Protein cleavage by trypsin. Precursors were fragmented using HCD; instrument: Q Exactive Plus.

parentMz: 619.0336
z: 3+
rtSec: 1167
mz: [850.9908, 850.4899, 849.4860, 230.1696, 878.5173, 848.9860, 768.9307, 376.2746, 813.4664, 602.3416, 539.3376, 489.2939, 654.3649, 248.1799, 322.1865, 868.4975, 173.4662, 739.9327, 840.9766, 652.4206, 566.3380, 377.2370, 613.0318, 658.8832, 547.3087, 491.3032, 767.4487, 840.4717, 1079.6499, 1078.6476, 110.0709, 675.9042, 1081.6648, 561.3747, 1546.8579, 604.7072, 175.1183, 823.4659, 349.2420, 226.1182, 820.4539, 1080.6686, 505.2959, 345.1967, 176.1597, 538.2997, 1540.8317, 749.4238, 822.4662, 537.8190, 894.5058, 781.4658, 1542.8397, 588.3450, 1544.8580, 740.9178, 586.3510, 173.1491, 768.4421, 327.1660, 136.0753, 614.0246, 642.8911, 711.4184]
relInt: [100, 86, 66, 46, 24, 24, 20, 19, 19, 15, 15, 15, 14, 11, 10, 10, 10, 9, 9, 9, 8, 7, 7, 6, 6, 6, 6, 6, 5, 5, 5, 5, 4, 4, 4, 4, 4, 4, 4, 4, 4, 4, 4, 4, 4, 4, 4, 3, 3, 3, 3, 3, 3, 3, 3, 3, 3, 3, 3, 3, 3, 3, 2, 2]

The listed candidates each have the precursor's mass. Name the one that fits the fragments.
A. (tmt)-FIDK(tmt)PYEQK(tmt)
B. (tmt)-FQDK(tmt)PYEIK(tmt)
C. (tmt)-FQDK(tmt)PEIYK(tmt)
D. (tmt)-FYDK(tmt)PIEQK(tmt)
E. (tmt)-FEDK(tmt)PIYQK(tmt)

Selected: C, (tmt)-FQDK(tmt)PEIYK(tmt).

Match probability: 0.99
Fragment matches: 136.0753 -> imm Y, 230.1696 -> tag ion, 349.2420 -> a1, 376.2746 -> y1, 377.2370 -> b1, 489.2939 -> b4(2+), 505.2959 -> b2, 537.8190 -> b5(2+), 539.3376 -> y2, 602.3416 -> b6(2+), 613.0318 -> p-H2O(3+), 652.4206 -> y3, 658.8832 -> b7(2+), 675.9042 -> y7(2+), 739.9327 -> y8(2+), 781.4658 -> y4, 878.5173 -> y5